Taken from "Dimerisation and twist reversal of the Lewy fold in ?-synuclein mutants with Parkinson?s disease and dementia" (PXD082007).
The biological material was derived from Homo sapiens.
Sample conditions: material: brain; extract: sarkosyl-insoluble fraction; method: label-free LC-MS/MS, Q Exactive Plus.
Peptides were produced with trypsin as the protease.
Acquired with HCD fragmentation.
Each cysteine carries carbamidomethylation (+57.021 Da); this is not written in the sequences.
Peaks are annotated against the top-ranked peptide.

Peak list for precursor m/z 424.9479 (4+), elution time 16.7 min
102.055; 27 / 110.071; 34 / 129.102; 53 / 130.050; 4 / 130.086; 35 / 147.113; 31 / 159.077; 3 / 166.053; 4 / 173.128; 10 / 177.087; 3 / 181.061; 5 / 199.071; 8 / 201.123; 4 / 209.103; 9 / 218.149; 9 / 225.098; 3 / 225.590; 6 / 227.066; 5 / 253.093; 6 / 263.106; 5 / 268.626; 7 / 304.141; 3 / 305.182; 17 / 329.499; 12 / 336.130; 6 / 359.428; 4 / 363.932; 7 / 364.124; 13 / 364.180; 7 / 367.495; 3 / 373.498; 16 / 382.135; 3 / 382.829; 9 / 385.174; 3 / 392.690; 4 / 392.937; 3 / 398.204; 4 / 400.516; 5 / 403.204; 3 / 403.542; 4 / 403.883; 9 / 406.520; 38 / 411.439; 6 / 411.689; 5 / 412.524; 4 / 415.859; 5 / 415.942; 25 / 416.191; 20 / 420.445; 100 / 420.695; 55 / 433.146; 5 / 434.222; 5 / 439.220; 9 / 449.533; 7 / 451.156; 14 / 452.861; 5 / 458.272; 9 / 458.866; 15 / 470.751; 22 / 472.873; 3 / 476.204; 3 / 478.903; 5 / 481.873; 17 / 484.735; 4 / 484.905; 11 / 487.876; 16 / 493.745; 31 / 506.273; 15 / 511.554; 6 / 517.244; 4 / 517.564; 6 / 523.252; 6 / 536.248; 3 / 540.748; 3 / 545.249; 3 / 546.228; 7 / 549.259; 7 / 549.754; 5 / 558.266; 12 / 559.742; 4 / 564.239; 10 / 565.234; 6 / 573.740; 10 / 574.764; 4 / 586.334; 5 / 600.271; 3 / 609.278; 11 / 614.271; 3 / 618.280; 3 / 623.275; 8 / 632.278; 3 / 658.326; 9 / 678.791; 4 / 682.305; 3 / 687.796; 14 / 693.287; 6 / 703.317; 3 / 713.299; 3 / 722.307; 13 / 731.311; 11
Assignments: [(102.055, "a1"), (110.071, "H immonium"), (129.102, "y1-H2O"), (130.086, "y1-NH3"), (147.113, "y1"), (159.077, "int(SA)"), (201.123, "y2-NH3"), (209.103, "y4-NH3^2"), (218.149, "y2"), (225.098, "int(HS)"), (227.066, "b2-H2O"), (253.093, "int(DH)"), (305.182, "y3"), (329.499, "y8^3"), (363.932, "y12^4"), (364.124, "b3-H2O"), (364.180, "y12^4 isotope"), (382.135, "b3"), (392.690, "y13^4"), (420.445, "precursor-H2O^4"), (420.695, "precursor-NH3^4"), (434.222, "y4"), (439.220, "y11^3"), (451.156, "b4-H2O"), (484.735, "y8-H2O^2"), (484.905, "y12^3"), (493.745, "y8^2"), (517.564, "b13^3"), (523.252, "y13^3"), (545.249, "int(RCVE)"), (549.259, "y9-H2O^2"), (549.754, "y9-NH3^2"), (558.266, "y9^2"), (564.239, "b5-H2O"), (573.740, "b9-H2O^2"), (623.275, "b10-H2O^2"), (632.278, "b10^2"), (658.326, "y11^2"), (687.796, "b11-H2O^2"), (693.287, "b6-H2O"), (731.311, "b12-H2O^2")]
Peptide: EDHSLEHRCVESAK (0.99)
Molecular formula: C68H109N23O26S; Calculated monoisotopic mass: 1695.7635 Da; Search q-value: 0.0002; Source protein: Gamma-aminobutyric acid receptor-associated protein-like 2 (GABARAPL2, P60520); Position in protein: 7-20; Measured neutral mass: 1695.762 Da; Order not shown by the fragments: S4-L5, H7-V10